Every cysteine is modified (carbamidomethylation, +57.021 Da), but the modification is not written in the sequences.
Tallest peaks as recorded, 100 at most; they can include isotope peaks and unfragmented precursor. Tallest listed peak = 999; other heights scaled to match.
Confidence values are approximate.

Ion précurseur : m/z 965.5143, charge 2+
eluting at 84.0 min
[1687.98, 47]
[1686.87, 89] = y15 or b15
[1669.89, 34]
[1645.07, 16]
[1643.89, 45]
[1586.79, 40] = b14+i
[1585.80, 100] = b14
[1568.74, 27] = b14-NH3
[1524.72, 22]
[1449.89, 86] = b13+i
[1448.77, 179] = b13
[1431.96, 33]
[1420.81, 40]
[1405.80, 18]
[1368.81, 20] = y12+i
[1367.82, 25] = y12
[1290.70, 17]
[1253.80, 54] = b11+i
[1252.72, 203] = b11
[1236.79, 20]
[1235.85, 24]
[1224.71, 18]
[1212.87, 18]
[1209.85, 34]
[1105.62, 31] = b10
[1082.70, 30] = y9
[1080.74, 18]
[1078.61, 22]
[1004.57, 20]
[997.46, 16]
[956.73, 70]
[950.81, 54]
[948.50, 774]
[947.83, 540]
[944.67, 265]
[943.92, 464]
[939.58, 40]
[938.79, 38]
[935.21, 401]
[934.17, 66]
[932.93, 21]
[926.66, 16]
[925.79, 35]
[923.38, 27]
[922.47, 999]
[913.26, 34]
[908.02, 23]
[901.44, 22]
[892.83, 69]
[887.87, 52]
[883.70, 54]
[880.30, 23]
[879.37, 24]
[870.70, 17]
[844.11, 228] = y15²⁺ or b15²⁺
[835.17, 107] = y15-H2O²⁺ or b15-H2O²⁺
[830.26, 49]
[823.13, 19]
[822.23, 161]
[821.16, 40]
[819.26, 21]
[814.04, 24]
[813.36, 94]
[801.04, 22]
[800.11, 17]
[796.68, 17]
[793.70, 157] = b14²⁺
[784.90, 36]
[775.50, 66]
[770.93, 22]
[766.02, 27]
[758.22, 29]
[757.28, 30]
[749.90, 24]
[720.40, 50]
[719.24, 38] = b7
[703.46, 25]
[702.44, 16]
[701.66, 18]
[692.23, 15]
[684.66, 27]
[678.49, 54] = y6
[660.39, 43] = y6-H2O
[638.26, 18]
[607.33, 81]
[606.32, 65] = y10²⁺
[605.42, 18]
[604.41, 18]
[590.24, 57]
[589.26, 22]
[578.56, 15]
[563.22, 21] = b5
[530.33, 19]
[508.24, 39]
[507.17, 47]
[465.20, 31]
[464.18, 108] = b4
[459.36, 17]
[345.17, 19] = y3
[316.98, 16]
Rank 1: (carb)-ISYGVGVERTFPVHTPK
Assignment confidence: probable
Mods: carbamylation on the N-terminus | Theoretical neutral mass: 1929.0108 Da | Error: +1.7 ppm | Matched intensity: 23% | Bond coverage: 8 of 16 | Protein match: Large ribosomal subunit protein bL19 (rplS, O31742) | Location: 64-80 | Measured neutral mass: 1929.014 Da | Residues the ladder does not order: I1-G4, G6-V7, R9-T10, P12-V13, T15-K17

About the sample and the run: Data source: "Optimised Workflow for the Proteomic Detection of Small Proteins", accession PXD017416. organism=Bacillus subtilis subsp. subtilis str. 168. Sample details: strain: 168 trp+; material: cells; extract: Lys-C digest; method: LTQ Orbitrap Elite, CID. Peptide fragmentation: CID. Fragment masses are of low resolution, good to about 0.5 m/z.